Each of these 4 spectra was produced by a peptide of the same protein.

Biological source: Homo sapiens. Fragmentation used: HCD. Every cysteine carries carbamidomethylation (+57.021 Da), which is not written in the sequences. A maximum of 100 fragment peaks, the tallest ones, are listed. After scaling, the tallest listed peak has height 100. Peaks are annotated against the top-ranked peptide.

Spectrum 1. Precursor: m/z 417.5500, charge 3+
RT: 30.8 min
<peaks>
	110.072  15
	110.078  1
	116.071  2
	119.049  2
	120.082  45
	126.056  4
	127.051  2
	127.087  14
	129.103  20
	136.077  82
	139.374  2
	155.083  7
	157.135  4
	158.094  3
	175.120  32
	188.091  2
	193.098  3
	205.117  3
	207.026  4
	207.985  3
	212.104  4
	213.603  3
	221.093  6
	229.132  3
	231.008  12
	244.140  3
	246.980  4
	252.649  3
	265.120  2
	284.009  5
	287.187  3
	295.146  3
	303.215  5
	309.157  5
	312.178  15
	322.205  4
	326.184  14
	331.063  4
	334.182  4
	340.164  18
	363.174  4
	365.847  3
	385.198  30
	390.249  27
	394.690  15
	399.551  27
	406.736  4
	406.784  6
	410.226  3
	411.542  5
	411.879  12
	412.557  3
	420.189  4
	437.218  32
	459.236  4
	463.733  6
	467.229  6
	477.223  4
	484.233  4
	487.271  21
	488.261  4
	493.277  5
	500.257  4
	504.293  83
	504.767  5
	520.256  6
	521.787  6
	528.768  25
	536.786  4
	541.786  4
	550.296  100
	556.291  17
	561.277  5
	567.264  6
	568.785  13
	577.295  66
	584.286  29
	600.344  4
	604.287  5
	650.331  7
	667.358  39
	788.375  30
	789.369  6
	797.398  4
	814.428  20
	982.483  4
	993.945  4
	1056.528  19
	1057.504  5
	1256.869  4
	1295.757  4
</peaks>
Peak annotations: 120.08 imm. F | 127.09 PG-28 internal | 136.08 imm. Y | 155.08 PG internal | 158.09 y1-17 | 175.12 y1 | 212.10 PGG internal | 244.14 y4-17^2 | 252.65 y4^2 | 303.22 y2 | 309.16 b4 | 334.18 y5^2 | 340.16 PGGQ internal | 385.20 y10^3 | 390.25 y3 | 411.54 precursor-18^3 | 411.88 precursor-17^3 | 420.19 b5-17 | 437.22 b5 | 487.27 y4-17 | 500.26 y8^2 | 504.29 y4 | 520.26 y9-17^2 | 528.77 y9^2 | 556.29 a6 | 567.26 b6-17 | 568.79 y10-17^2 | 577.30 y10^2 | 584.29 b6 | 650.33 y5-17 | 667.36 y5 | 797.40 y6-17 | 814.43 y6 | 982.48 y8-17 | 1056.53 y9
Top hit: PPGGQFYNSKR
P(correct): 0.99

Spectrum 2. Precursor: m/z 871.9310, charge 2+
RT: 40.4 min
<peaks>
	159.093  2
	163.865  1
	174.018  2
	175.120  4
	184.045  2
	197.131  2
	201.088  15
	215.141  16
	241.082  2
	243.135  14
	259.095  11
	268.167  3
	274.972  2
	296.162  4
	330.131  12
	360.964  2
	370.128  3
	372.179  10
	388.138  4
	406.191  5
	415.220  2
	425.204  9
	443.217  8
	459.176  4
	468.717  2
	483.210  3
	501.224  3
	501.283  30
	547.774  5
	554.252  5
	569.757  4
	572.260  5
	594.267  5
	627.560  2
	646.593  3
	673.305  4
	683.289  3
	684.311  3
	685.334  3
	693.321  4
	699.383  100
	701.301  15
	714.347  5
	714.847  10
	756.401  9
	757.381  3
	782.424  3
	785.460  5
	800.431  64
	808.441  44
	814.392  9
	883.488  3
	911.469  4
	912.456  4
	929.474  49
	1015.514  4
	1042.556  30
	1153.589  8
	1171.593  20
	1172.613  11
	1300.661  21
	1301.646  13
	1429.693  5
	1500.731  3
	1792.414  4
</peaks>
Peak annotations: 175.12 y1 | 201.09 AE internal | 215.14 a2 | 241.08 EE-18 internal | 243.14 b2 | 259.10 EE internal | 296.16 b3-18 | 330.13 AEE internal | 370.13 EEE-18 internal | 372.18 EEL internal | 388.14 EEE internal | 415.22 a4 | 425.20 b4-18 | 443.22 b4 | 459.18 AEEE internal | 501.22 EEEL internal | 501.28 y4 | 554.25 b5-18 | 572.26 b5 | 673.31 a6 | 683.29 b6-18 | 699.38 y6 | 701.30 b6 | 782.42 y7-18 | 800.43 y7 | 814.39 b7 | 911.47 y8-18 | 912.46 y8-17 | 929.47 y8 | 1042.56 y9 | 1153.59 y10-18 | 1171.59 y10 | 1300.66 y11 | 1429.69 y12 | 1500.73 y13
Top hit: ELAEEELETPTPTQR
P(correct): 0.99

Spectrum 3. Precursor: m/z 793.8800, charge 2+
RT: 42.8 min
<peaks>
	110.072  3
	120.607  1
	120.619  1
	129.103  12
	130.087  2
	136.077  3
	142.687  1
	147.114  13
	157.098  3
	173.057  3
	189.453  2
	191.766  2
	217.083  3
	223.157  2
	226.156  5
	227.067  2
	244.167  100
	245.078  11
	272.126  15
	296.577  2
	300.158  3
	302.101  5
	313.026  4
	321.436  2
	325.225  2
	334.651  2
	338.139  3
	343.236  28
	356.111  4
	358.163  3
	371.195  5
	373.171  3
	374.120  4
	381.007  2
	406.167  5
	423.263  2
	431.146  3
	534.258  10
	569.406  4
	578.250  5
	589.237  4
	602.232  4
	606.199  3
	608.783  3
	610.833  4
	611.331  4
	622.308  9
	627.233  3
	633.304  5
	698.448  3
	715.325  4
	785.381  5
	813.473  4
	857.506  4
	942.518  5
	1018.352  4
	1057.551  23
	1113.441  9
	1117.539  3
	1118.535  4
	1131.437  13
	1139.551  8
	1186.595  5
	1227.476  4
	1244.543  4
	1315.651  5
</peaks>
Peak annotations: 129.10 a2 | 130.09 y1-17 | 147.11 y1 | 157.10 b2 | 173.06 GD internal | 217.08 DE-28 internal | 226.16 y2-18 | 227.07 DE-18 internal | 244.17 y2 | 245.08 DE internal | 272.13 b3 | 302.10 GDE internal | 325.23 y3-18 | 343.24 y3 | 356.11 DEE-18 internal | 358.16 DEI internal | 374.12 DEE internal | 431.15 GDEE internal | 569.41 y5 | 627.23 b6-18 | 698.45 y6 | 813.47 y7 | 942.52 y8 | 1018.35 b9 | 1057.55 y9 | 1113.44 b10-18 | 1131.44 b10 | 1186.60 y10 | 1315.65 y11
Top hit: VGDEEDEDEIIVPK
P(correct): 0.99

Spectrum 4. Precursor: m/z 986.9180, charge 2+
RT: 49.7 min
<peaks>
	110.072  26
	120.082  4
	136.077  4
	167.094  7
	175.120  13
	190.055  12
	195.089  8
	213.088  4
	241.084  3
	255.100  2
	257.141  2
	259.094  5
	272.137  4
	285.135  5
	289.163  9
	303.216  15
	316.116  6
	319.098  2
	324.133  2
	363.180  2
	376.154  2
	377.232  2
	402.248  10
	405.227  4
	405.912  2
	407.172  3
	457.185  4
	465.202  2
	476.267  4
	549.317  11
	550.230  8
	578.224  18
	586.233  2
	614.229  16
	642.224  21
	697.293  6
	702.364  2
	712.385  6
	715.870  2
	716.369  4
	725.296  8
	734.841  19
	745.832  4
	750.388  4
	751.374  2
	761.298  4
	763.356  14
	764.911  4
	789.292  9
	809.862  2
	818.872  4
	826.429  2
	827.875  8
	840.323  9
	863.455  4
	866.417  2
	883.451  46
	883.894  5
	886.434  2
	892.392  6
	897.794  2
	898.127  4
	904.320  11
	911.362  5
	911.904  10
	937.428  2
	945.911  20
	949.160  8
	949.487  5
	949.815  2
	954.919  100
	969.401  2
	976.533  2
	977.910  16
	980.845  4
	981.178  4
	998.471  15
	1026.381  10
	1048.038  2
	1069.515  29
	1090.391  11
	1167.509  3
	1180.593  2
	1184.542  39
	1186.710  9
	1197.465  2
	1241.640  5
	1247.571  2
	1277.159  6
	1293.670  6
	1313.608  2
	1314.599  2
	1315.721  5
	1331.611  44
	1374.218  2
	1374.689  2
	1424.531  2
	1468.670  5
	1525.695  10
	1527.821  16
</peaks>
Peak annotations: 110.07 imm. H | 120.08 imm. F | 136.08 imm. Y | 167.09 GH-28 internal | 175.12 y1 | 190.06 b1 | 195.09 GH internal | 241.08 EE-18 internal | 255.10 b2-64 | 257.14 HF-28 internal | 259.09 EE internal | 272.14 y2-17 | 285.14 HF internal | 289.16 y2 | 316.12 EEG internal | 319.10 b2 | 324.13 EGH internal | 402.25 y3 | 457.19 GHFD internal | 549.32 y4 | 578.22 b5-64 | 614.23 a5 | 642.22 b5 | 712.39 y5 | 725.30 b6-64 | 734.84 y12^2 | 761.30 a6 | 763.36 y13^2 | 789.29 b6 | 818.87 y14-18^2 | 826.43 y6 | 827.88 y14^2 | 840.32 b7-64 | 866.42 y7-17 | 883.45 y7 | 892.39 y15^2 | 904.32 b7 | 911.36 b8-64 | 954.92 precursor-64^2 | 977.91 precursor-18^2 | 998.47 y8 | 1026.38 b9-64 | 1069.52 y9 | 1090.39 b9 | 1167.51 y10-17 | 1184.54 y10 | 1313.61 y11-18 | 1314.60 y11-17 | 1331.61 y11 | 1424.53 b12 | 1468.67 y12 | 1525.70 y13
Top hit: [Acetyl]-M[Oxidation]EEGHFDADGNYFLNR
P(correct): 0.99

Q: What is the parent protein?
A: CD2 antigen cytoplasmic tail-binding protein 2 (CD2BP2, O95400).

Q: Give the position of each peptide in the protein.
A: VGDEEDEDEIIVPK (11-24), MEEGHFDADGNYFLNR (96-111), ELAEEELETPTPTQR (254-268), PPGGQFYNSKR (324-334).

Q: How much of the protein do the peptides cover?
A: 56 of the 341 residues, or 16%.